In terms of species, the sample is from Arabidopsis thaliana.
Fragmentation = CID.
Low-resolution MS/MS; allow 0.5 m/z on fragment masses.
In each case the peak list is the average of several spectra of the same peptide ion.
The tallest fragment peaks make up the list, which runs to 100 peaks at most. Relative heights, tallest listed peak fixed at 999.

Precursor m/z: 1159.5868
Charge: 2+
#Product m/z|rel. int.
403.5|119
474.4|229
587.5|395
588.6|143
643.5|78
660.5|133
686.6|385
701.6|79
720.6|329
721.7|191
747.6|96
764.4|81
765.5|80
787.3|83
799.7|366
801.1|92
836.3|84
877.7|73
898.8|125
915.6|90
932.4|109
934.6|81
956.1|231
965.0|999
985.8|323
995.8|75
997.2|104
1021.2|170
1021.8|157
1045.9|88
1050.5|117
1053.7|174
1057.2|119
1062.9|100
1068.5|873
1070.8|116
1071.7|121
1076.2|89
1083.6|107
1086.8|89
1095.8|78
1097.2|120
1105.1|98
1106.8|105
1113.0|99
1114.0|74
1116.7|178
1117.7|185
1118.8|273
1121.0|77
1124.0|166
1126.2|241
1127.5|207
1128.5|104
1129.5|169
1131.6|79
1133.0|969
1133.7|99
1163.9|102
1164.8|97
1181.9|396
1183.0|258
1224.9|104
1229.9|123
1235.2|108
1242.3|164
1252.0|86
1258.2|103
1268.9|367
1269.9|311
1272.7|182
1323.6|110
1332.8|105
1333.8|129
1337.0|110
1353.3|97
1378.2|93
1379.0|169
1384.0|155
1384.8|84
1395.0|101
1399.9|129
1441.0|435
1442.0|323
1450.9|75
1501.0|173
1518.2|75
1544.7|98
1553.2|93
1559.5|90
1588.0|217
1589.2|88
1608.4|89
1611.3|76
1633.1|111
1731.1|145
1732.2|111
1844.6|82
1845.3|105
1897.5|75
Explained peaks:
403.5 → y3+ +NNR
474.4 → y4+ +A
587.5 → y5+ +L
686.6 → y6+ +V
799.7 → y7+ +I
898.8 → y8+ +V
985.8 → y9+ +S
1181.9 → y11+ +PV
1268.9 → y12+ +S
1384.0 → y13+ +D
1441.0 → y14+ +G
1588.0 → y15+ +F
965.0 → y18++ +PEN(deam)
1021.8 → y19++ +L
1050.5 → b9+
1333.8 → b12+ +SPV
1633.1 → b15+ +SVI
1163.9 → y11-H2O+
588.6 → y5+ isotope
1183.0 → y11+ isotope
1269.9 → y12+ isotope
1384.8 → y13+ isotope
1442.0 → y14+ isotope
1589.2 → y15+ isotope
Putative peptide: FELPEN(deam)FGDSPVSVIVLANNR
Conf.: 0.99
PTMs: deamidation on N6; Backbone bonds with an ion: 14 of 20; Protein: Leucine-rich repeat extensin-like protein 3 (LRX3, Q9T0K5); Location: 223-243; Organism: Arabidopsis thaliana